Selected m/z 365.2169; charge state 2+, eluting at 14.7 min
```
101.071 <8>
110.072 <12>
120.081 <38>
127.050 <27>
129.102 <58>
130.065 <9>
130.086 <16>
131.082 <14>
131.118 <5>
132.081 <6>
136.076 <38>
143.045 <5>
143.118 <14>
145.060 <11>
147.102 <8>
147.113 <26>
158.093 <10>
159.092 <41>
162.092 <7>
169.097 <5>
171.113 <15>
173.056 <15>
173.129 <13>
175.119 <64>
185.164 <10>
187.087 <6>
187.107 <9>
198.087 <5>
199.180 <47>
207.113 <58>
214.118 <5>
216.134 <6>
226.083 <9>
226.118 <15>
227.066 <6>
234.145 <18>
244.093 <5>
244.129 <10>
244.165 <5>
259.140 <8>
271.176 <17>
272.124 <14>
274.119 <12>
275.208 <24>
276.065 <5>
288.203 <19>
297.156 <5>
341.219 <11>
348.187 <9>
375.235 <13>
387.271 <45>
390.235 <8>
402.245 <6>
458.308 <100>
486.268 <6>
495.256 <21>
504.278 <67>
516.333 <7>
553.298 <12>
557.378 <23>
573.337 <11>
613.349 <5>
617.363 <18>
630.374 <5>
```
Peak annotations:
145.060 → a2
158.093 → y1-17
173.056 → b2
175.119 → y1
244.129 → a3
271.176 → y2-17
272.124 → b3
288.203 → y2
387.271 → y3
458.308 → y4
557.378 → y5
Leading candidate: GDVAVLR
Reliability: firm
Molecular formula: C31H56N10O10
Theoretical neutral mass: 728.4181 Da
Protein match: Dynein axonemal heavy chain 7 (CHLRE_05g244250v5, A0A2K3DSC5)
Taxon: Chlamydomonas reinhardtii
Precursor neutral mass: 728.419 Da

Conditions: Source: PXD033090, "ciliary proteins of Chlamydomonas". Origin (species): Chlamydomonas reinhardtii. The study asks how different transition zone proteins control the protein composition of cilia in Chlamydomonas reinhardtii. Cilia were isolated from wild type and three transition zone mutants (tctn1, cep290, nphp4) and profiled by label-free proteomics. Digestion: trypsin. The spectra come from Q Exactive HF, and fragmentation was by HCD.